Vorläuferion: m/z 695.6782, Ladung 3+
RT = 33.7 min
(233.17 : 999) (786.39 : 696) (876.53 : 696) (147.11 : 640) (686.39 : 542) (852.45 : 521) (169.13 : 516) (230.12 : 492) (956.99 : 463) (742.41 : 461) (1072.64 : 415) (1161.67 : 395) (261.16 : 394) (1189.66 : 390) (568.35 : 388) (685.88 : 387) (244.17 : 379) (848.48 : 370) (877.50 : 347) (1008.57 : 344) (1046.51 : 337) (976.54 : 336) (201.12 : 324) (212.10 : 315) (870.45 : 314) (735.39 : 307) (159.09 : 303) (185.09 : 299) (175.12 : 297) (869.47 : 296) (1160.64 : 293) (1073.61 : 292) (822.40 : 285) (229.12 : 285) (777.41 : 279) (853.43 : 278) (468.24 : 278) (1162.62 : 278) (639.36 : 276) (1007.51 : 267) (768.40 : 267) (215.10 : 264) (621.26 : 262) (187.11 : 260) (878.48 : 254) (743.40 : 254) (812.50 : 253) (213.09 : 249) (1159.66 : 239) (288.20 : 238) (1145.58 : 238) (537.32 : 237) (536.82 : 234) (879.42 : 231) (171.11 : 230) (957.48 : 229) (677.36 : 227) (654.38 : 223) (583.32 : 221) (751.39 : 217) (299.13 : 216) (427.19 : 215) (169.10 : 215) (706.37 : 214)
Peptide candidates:
- VDIDAPDVDVHGPDWH(+57.02)LK | less likely, 20%
- VDIDAPDVDVH(+57.02)GPDWHLK | less likely, 20%
The doubt is over which residue is modified.
Fragment assignments for the first candidate:
y_1 147.11
Imm-W 159.09
a_2 187.11
b_2 215.10
y_13²⁺ 786.39
y_6 852.45
y_15²⁺ 879.42
y_8 1046.51
y_9 1145.58

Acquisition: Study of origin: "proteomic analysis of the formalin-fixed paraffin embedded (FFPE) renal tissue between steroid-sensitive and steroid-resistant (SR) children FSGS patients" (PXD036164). Sample organism: Homo sapiens. Recorded for this sample: material: kidney biopsy, formalin-fixed paraffin-embedded; clinical group: focal segmental glomerulosclerosis (children). Peptides were produced with trypsin as the protease. The fragmentation method was HCD, and the measurements were made on Q Exactive HF.